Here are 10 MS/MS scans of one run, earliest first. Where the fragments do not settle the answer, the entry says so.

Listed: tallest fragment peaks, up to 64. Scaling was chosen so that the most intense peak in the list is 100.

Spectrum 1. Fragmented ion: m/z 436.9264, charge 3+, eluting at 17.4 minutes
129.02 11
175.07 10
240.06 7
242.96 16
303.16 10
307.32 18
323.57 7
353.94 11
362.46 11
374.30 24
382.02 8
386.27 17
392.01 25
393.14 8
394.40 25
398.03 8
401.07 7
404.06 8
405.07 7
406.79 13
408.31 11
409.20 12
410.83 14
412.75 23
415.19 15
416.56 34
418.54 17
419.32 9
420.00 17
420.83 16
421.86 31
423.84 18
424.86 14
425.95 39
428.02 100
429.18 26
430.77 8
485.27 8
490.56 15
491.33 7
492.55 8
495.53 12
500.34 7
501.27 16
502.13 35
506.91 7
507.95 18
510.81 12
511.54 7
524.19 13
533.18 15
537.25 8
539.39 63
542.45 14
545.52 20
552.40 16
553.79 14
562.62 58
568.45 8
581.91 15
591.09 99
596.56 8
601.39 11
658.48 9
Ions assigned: 386.27 y4, 601.39 y6, 562.62 y12 2+, 510.81 b10 2+, 581.91 b12 2+
Peptide call: K[Carbamidomethyl]PAGPSISKPAAK
Conf.: 10%
Other contenders: KPAGPSISK[Carbamidomethyl]PAAK (prob. 10%); [Carbamidomethyl]-KPAGPSISKPAAK (prob. 10%); another sequence or form (prob. 70%)
The peaks do not settle the modification site.

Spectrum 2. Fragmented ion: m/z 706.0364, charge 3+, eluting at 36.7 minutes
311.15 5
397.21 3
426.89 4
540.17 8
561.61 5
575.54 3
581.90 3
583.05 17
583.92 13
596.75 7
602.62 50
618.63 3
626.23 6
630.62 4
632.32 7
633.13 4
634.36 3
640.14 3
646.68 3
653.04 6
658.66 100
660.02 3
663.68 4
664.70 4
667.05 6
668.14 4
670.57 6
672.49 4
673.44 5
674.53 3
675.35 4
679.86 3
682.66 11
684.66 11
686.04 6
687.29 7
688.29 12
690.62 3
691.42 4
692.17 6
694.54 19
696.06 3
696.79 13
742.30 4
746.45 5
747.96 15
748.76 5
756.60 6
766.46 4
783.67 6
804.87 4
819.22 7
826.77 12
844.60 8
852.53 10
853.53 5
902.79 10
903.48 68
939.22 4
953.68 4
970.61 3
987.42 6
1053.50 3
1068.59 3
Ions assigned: no assignments
Peptide call: none found

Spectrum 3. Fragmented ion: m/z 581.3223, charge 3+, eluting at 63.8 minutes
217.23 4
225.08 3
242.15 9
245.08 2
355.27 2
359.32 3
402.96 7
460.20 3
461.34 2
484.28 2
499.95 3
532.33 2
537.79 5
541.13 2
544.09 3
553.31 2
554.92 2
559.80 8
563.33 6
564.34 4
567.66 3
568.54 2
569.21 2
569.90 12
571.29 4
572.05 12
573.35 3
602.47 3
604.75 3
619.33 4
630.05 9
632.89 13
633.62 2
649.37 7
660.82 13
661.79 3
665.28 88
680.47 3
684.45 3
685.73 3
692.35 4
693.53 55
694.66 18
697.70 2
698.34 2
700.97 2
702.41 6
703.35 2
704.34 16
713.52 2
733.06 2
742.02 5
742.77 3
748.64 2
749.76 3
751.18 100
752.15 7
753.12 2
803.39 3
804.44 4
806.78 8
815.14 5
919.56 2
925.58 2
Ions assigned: no assignments
Peptide call: not identified

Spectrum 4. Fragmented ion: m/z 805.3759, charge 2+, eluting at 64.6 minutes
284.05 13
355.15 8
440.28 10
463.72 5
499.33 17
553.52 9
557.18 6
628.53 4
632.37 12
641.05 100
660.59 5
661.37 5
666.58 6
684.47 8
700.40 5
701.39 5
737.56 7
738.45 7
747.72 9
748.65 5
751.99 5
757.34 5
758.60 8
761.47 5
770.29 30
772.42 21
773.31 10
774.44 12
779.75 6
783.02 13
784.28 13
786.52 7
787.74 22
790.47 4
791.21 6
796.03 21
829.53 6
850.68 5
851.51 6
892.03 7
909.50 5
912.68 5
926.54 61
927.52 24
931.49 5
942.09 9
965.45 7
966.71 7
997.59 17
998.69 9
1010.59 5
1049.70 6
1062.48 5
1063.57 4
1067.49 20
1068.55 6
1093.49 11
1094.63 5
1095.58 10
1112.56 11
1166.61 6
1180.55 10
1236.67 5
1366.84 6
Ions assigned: 284.05 y2, 1180.55 y10, 632.37 b6, 1010.59 b9, 355.15 b3-H2O
Peptide call: [Carbamyl]-LSEGDSKYSQTSHK
Conf.: 30%
Other contenders: DTGGVLGTSC[Carbamidomethyl]ILEC[Carbamidomethyl]K (prob. 20%); another sequence or form (prob. 50%)
Different peptides fit this precursor.

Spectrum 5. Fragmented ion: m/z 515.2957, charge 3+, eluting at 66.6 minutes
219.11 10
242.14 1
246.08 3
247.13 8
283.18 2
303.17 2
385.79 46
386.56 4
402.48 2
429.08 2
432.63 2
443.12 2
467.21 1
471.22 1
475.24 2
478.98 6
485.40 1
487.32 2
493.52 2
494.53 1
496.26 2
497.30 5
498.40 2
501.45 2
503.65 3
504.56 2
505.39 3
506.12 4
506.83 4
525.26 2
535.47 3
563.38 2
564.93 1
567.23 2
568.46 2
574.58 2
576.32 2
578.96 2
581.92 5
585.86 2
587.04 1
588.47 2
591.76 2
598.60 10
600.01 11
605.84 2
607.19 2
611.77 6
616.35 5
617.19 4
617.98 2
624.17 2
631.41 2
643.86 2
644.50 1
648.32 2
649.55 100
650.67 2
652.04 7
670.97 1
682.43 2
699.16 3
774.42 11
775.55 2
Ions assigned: 246.08 y2, 385.79 y6 2+, 478.98 y8 2+, 535.47 y9 2+, 600.01 y10 2+, 649.55 y11 2+, 247.13 b2, 475.24 b4, 774.42 b7, 219.11 a2, 775.55 b7 13C
Peptide call: FVVELADPK[Carbamidomethyl]LEVK
Conf.: 45%
Other contenders: FVVELADPKLEVK[Carbamidomethyl] (prob. 15%); FVVELADPKLE[Carbamidomethyl]VK (prob. 10%); another sequence or form (prob. 30%)
The peaks do not settle the modification site.

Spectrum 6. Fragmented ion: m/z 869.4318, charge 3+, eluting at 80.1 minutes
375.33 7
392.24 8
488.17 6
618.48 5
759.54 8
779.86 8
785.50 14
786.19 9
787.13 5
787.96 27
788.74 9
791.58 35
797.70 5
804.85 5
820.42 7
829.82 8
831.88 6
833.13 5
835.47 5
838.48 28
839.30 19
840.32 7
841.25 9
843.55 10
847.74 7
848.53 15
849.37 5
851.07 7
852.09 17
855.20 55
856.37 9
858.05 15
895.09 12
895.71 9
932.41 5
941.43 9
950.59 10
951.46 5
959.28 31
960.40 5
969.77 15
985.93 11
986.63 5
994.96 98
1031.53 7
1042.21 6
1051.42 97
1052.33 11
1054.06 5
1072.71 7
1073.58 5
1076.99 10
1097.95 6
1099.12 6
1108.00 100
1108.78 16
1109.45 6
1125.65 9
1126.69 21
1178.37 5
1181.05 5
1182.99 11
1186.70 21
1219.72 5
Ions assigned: 759.54 y13 2+, 787.96 y14 2+, 838.48 y15 2+, 895.09 y16 2+, 959.28 y17 2+, 994.96 y18 2+, 1051.42 y19 2+, 1108.00 y20 2+, 1031.53 b9, 835.47 b15 2+, 950.59 y17-H2O 2+, 985.93 y18-H2O 2+
Peptide call: SFRILAQ[Deamidated]ITGTEHLTESENDNTK via the M+1 peak
Conf.: 35%
Other contenders: another sequence or form (prob. 65%)

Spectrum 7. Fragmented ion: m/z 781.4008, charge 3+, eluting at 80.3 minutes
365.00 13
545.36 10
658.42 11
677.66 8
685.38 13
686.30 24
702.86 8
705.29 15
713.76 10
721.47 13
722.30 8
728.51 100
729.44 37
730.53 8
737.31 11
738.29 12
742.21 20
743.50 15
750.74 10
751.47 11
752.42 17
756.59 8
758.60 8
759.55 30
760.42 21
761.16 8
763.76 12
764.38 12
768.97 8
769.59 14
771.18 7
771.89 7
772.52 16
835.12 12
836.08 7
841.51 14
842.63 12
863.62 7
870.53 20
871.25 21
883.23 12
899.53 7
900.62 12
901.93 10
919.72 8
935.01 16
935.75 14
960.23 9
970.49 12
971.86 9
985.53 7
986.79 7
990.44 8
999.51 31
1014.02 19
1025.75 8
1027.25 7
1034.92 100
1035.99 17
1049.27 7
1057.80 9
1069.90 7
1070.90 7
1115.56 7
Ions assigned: 545.36 y4, 658.42 y5, 900.62 y7, 685.38 y11 2+, 742.21 y12 2+, 835.12 y14 2+, 870.53 y15 2+, 935.01 y16 2+, 999.51 y17 2+, 1034.92 y18 2+, 686.30 b12 2+, 899.53 b16 2+, 990.44 y17-H2O 2+, 771.18 b7-H2O
Peptide call: LC[Carbamidomethyl]AQ[Deamidated]EADALRNQALELEQLR
Conf.: 75%
Other contenders: LC[Carbamidomethyl]AQEADALRNQALELEQLR via the M+1 peak (prob. 10%); another sequence or form (prob. 15%)

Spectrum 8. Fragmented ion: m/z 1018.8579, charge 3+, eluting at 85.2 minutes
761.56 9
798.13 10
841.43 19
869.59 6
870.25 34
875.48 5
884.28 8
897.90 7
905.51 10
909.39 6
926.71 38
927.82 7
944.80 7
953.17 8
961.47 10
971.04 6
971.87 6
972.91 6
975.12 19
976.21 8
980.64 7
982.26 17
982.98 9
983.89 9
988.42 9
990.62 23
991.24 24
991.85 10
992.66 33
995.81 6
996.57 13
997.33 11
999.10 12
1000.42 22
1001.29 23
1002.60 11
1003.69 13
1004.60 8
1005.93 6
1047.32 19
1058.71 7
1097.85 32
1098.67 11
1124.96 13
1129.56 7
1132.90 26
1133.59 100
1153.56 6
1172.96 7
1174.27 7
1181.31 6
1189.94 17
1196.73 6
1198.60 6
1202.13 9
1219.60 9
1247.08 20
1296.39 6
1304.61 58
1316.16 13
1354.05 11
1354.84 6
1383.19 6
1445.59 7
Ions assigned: 996.57 y8, 926.71 y17 2+, 991.24 y18 2+, 1097.85 y20 2+, 1133.59 y21 2+, 1247.08 y23 2+, 1304.61 y24 2+, 1354.05 y25 2+, 961.47 b9, 1058.71 b21 2+
Peptide call: ISFVDNIATLQLGSPEASQSGKYVC[Carbamidomethyl]Q[Deamidated]IK
Conf.: 30%
Other contenders: ISFVDNIATLQ[Deamidated]LGSPEASQSGKYVC[Carbamidomethyl]QIK (prob. 20%); ISFVDNIATLQLGSPEASQSGKYVC[Carbamidomethyl]QIK via the M+1 peak (prob. 15%); ISFVDNIATLQLGSPEASQ[Deamidated]SGKYVC[Carbamidomethyl]QIK (prob. 15%); another sequence or form (prob. 20%)

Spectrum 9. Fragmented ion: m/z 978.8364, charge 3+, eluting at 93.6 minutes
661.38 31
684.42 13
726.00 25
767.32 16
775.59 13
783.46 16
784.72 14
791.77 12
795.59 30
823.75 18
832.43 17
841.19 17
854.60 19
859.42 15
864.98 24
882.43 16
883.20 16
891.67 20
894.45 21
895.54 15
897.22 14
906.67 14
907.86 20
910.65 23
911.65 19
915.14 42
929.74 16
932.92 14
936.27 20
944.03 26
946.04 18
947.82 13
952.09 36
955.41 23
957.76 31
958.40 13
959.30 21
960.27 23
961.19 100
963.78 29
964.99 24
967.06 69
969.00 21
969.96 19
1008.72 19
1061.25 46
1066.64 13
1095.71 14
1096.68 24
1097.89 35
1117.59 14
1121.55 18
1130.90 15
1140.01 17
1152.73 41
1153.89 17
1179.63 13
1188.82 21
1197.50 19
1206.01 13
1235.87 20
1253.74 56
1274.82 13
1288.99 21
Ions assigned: no assignments
Peptide call: unassigned

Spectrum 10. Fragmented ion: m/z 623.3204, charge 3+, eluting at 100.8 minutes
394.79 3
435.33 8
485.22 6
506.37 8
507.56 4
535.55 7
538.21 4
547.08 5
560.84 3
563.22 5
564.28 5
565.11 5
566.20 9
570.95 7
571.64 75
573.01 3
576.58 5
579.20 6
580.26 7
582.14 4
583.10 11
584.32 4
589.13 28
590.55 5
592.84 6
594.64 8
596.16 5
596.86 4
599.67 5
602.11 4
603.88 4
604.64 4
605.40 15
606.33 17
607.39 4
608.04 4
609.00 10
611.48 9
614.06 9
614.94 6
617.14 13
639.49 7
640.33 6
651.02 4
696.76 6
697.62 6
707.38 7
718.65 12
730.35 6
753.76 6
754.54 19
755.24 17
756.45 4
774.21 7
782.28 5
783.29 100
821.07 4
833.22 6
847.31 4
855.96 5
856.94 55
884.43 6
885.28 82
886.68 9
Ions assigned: 435.33 y3, 506.37 y4, 583.10 y9 2+, 754.54 y12 2+, 783.29 y13 2+, 571.64 y14 3+, 885.28 y15 2+, 507.56 y4 13C
Peptide call: VGFGN[Deamidated]DLERMELAFLR
Conf.: 70%
Other contenders: VGFGNDLERMELAFLR via the M+1 peak (prob. 15%)
The extra dalton could be deamidation or an isotope peak.

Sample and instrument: In terms of species, the sample is from Mus musculus. Protein digestion was performed with trypsin. Run on LTQ Orbitrap Elite, fragmented with CID. Fragment m/z values are accurate only to about 0.5.